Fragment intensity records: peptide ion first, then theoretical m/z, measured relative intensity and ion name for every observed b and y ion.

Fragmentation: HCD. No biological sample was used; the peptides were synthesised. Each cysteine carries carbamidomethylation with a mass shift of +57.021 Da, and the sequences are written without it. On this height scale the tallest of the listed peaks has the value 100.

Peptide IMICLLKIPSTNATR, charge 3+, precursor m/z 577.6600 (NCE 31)
175.119 (7%) y1
245.132 (29%) b2
276.167 (1%) y2
358.216 (3%) b3
373.693 (27%) y7++
430.235 (3%) y8++
461.247 (4%) y4
494.283 (4%) y9++
518.247 (8%) b4
550.825 (6%) y10++
562.294 (9%) y5
607.367 (8%) y11++
631.331 (14%) b5
649.326 (13%) y6
687.382 (42%) y12++
743.924 (51%) y13++
744.415 (42%) b6
746.379 (100%) y7
809.444 (24%) y14++
859.463 (23%) y8
872.510 (8%) b7
985.594 (7%) b8
987.558 (14%) y9
1100.642 (6%) y10
1213.726 (2%) y11

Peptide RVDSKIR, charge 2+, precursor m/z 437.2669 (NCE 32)
175.119 (100%) y1
371.204 (58%) b3
503.330 (50%) y4
586.331 (15%) b5
618.357 (32%) y5
699.415 (13%) b6
717.425 (12%) y6

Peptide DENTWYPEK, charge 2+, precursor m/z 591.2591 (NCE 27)
147.113 (11%) y1
245.077 (41%) b2
276.155 (6%) y2
359.120 (11%) b3
373.208 (100%) y3
412.203 (1%) y6++
460.167 (11%) b4
469.224 (3%) y7++
536.271 (47%) y4
646.247 (4%) b5
722.351 (38%) y5
809.310 (2%) b6
823.398 (27%) y6
937.441 (54%) y7

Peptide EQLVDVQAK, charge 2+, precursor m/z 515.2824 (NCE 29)
147.113 (6%) y1
218.150 (17%) y2
258.108 (39%) b2
330.190 (4%) y6++
346.208 (20%) y3
371.193 (8%) b3
386.732 (6%) y7++
445.277 (30%) y4
450.761 (1%) y8++
470.261 (1%) b4
560.304 (100%) y5
585.288 (1%) b5
659.372 (58%) y6
684.356 (1%) b6
772.456 (50%) y7
900.515 (1%) y8